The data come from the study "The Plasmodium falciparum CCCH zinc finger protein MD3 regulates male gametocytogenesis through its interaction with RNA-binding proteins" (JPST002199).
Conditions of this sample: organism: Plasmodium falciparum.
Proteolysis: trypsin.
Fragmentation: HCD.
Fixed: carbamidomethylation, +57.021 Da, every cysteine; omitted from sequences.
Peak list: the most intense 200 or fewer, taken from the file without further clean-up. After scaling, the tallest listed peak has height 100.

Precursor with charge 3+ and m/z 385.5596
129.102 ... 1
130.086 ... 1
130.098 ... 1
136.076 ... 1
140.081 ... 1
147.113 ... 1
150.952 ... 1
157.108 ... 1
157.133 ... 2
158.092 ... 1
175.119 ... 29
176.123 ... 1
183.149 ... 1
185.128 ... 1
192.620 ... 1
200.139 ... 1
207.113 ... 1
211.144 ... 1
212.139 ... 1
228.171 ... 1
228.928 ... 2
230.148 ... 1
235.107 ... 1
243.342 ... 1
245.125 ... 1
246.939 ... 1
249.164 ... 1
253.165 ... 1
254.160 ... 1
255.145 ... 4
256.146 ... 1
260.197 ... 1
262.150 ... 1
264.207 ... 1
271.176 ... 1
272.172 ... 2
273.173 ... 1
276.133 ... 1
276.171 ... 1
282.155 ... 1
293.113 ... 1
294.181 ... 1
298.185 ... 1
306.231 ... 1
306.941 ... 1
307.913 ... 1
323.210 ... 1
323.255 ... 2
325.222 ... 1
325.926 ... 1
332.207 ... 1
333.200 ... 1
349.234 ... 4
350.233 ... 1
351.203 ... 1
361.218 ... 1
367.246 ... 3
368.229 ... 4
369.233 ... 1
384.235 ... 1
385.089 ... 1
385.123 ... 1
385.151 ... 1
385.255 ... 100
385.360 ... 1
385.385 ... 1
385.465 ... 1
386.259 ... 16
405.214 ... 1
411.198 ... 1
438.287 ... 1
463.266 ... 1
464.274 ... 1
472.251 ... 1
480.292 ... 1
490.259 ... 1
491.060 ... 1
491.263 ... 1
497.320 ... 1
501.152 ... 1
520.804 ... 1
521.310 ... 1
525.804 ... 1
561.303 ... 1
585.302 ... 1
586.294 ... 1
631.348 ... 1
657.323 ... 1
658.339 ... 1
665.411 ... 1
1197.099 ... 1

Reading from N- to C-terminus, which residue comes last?
R, that is, arginine.

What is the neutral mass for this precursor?
The calculation (m/z − 1.00728) × 3 returns 1153.657 Da.

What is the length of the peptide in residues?
The peptide has 10 residues.

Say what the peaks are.
y1 +R 175.119, y2 +S 262.150, y3 +V 361.218, y4 +E 490.259, y5 +A 561.303, y6 +P 658.339, y8 2+ +RL 464.274, y9 2+ +I 520.804, b3 2+ +NIR 192.620, b4 +L 497.320, b4 2+ 249.164, b6 +PA 665.411, y1-H2O 157.108, y1-NH3 158.092, y2-NH3 245.125, y4-H2O 472.251, b4-NH3 480.292, a2 200.139, int(LP-CO) 183.149, int(LP) 211.144, int(RLP) 367.246, y1 13C 176.123, y4 13C 491.263, y9 2+ 13C 521.310

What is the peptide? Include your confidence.
NIRLPAEVSR, 99%

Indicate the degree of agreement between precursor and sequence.
theoretical_mz=385.5595; error=+0.2 ppm.